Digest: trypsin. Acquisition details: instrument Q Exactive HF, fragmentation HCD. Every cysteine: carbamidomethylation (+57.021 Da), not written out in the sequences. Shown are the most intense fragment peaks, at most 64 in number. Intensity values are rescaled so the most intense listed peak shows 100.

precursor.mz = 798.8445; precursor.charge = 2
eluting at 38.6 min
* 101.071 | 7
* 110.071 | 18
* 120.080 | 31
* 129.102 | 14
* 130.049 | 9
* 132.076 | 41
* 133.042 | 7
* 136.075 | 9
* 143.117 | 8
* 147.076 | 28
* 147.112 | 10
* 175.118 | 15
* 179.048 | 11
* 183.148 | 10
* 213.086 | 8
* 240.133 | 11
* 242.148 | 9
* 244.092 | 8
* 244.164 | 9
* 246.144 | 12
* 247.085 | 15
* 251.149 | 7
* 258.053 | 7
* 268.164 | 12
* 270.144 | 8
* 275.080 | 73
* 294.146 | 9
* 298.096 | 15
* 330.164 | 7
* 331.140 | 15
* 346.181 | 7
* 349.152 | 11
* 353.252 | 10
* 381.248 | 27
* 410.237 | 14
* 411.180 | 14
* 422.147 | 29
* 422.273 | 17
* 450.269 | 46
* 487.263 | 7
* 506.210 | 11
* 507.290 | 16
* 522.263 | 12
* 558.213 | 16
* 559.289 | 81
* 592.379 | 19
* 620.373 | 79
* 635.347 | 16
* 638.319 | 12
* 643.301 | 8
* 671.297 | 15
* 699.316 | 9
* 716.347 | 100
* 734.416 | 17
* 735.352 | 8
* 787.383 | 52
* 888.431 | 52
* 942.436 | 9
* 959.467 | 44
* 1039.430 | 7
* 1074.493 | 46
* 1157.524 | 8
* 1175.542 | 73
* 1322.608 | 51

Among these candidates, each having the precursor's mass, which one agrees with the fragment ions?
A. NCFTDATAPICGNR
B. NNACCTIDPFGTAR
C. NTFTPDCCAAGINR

Select A (NCFTDATAPICGNR).

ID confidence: 99%
Annotation: 175.118 = y1 | 346.181 = y3 | 506.210 = y4 | 716.347 = y6 | 787.383 = y7 | 888.431 = y8 | 959.467 = y9 | 1074.493 = y10 | 1175.542 = y11 | 1322.608 = y12 | 275.080 = b2 | 422.147 = b3 | 699.316 = y6-NH3 | 942.436 = y9-NH3 | 1157.524 = y11-H2O | 258.053 = b2-NH3 | 247.085 = a2 | 270.144 = internal TAP | 331.140 = internal ICG | 120.080 = Imm-F | 133.042 = Imm-C(cam)